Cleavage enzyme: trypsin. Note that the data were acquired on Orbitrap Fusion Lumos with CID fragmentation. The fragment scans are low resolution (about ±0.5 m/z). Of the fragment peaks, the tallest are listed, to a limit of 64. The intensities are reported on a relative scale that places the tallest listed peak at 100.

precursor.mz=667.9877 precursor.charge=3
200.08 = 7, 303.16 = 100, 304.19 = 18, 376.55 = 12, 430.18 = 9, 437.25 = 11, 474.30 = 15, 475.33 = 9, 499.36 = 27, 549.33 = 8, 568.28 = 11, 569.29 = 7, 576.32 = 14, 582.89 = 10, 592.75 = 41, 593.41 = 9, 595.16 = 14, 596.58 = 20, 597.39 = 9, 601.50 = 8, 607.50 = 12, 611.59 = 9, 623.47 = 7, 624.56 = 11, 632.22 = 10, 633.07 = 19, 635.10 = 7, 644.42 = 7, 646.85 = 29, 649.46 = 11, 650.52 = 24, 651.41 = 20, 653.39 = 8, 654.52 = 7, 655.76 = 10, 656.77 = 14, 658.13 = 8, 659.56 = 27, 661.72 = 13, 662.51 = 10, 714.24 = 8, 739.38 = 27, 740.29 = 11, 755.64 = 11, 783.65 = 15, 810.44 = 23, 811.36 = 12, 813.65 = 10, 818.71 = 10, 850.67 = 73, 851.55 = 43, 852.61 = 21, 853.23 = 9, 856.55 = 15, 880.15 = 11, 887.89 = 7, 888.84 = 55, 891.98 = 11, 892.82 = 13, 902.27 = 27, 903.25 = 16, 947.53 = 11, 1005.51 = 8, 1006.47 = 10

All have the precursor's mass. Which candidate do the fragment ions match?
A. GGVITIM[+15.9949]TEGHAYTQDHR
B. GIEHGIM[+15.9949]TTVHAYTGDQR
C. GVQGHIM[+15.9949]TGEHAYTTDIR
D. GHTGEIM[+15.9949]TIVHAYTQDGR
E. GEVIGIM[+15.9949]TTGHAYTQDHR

The peptide is GIEHGIM[+15.9949]TTVHAYTGDQR (B).

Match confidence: confident
Explained peaks:
y(2) 303.16
y(5) 576.32
y(6) 739.38
y(7) 810.44
y(8) 947.53
y(8)(2+) 474.30
y(14)(2+) 783.65
y(16)(3+) 611.59
b(4) 437.25
b(6) 607.50
b(12)(2+) 632.22
b(13)(2+) 714.24
b(16)(2+) 850.67
b(12)-H2O(2+) 623.47
y(6) isotope 740.29
y(7) isotope 811.36